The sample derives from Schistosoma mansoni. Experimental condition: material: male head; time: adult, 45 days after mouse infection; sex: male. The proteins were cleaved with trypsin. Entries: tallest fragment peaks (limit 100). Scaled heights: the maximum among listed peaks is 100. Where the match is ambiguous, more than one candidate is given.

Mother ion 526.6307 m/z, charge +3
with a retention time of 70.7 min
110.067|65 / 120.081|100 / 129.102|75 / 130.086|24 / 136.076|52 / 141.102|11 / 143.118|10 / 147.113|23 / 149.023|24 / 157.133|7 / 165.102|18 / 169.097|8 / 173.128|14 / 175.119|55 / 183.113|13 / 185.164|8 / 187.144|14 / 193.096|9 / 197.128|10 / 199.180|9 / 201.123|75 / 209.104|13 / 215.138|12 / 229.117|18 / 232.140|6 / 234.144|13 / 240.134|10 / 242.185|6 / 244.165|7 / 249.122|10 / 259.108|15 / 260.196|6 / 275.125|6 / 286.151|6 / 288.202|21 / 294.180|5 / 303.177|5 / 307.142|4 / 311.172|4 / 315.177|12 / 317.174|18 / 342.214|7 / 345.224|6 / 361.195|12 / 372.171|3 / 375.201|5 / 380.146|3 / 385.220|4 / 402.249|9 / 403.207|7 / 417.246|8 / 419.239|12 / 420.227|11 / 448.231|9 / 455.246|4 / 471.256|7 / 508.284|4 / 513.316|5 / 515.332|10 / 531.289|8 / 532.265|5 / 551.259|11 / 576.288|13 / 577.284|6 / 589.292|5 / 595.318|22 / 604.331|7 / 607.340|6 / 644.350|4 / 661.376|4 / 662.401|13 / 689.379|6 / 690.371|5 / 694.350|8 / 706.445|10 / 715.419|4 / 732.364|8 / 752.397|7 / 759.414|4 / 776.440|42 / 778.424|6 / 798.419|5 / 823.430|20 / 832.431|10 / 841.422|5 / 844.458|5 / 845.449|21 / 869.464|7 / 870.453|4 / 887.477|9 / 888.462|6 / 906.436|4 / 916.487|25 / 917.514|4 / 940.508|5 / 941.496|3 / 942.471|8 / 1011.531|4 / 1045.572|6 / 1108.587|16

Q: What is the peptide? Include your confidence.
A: DILKPAAAHQIWSK 0.99

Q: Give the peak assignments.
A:
m/z 129.102: y1-H2O
m/z 130.086: y1-NH3
m/z 147.113: y1
m/z 201.123: a2
m/z 229.117: b2
m/z 234.144: y2
m/z 420.227: y3
m/z 644.350: y5-NH3
m/z 661.376: y5
m/z 798.419: y6
m/z 869.464: y7
m/z 917.514: b9
m/z 940.508: y8
m/z 1011.531: y9
m/z 1045.572: b10
m/z 1108.587: y10